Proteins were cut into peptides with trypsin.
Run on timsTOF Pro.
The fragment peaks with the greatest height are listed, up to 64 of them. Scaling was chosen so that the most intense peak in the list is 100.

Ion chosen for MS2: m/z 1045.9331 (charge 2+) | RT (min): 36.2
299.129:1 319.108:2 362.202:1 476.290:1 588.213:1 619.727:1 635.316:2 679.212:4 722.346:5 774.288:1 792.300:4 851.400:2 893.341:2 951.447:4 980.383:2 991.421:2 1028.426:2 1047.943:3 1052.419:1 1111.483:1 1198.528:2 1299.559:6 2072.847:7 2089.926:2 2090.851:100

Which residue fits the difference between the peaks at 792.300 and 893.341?
The observed gap, 101.041, agrees with the residue mass of threonine (T), 101.048.

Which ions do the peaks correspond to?
362.202 (y3 +NTK) | 635.316 (y5 +C[Carbamidomethyl]L) | 722.346 (y6 +S) | 951.447 (y9 +TGA) | 1111.483 (y10 +C[Carbamidomethyl]) | 1198.528 (y11 +S) | 1299.559 (y12 +T) | 319.108 (b3 +TGC[Carbamidomethyl]) | 679.212 (b6 +AC[Carbamidomethyl]E) | 792.300 (b7 +I) | 893.341 (b8 +T) | 980.383 (b9 +S) | 774.288 (b7-H2O) | 2090.851 (precursor)

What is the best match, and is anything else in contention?
1. TGC[Carbamidomethyl]AC[Carbamidomethyl]EITSC[Carbamidomethyl]TGASC[Carbamidomethyl]LNTK	99%

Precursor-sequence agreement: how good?
m/z (calc) = 1045.9341; error = -1.0 ppm.

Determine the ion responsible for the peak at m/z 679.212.
The ion observed at m/z 679.212 is b6. It represents the first 6 residues (TGCACE), charge 1+.

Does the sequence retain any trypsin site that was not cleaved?
No, none.